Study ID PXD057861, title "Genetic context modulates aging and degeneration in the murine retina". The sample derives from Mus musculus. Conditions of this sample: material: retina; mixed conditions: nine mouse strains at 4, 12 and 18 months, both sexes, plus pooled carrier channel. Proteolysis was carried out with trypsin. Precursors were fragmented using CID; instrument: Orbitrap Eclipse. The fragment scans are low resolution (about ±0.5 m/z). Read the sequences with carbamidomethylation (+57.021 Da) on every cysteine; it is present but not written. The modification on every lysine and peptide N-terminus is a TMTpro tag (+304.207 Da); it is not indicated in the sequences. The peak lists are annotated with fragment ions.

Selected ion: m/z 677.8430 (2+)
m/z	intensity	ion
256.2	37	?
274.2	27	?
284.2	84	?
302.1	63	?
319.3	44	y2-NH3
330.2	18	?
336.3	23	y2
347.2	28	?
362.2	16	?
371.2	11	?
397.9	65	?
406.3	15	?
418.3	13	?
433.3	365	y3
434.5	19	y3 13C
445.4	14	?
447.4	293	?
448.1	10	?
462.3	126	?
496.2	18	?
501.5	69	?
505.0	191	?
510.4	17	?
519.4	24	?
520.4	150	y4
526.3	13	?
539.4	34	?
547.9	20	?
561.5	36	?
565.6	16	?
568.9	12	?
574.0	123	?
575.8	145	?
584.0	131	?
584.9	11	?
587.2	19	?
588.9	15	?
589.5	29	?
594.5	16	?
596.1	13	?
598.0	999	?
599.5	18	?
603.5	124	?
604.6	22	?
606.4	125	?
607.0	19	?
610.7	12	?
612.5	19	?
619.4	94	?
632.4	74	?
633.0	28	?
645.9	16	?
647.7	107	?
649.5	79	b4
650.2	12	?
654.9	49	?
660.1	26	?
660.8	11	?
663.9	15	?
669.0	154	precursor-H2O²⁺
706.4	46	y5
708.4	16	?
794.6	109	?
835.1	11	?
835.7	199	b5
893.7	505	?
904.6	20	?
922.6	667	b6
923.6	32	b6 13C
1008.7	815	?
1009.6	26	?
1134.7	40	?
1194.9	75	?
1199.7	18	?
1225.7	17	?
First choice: STGVWSPWM (highly likely)
PTMs: only the fixed ones
Elemental formula: C57[13C]7H92N12[15N]2O16S
Error: +0.2 ppm
Intensity explained: 26%
Backbone bonds with an ion: 4 of 8
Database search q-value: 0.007
Source protein: Arylsulfatase B (Arsb, P50429)
Residues whose order the peaks leave open: S1-V4, W8-M9